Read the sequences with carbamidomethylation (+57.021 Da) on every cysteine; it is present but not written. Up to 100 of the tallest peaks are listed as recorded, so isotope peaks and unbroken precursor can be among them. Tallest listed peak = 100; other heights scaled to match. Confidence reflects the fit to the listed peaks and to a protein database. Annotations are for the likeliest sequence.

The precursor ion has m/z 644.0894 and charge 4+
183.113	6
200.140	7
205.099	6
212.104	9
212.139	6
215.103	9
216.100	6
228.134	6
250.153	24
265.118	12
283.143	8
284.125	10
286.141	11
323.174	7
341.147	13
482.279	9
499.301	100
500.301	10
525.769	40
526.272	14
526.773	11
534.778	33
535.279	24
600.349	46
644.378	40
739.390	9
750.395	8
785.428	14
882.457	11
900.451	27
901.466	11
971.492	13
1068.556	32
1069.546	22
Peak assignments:
250.15	y5++
499.30	b4
600.35	b5
900.45	b16++
482.28	b4-NH3
500.30	b4 iso1
Leading candidate: RSRVTSLRPGTGCEELQFGLPGR [toss-up, 60%] / other [toss-up, 40%]

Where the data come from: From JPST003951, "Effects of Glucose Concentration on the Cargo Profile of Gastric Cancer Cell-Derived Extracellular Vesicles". Sample organism: Mus musculus. The digestion used trypsin. For these measurements the instrument was Q Exactive.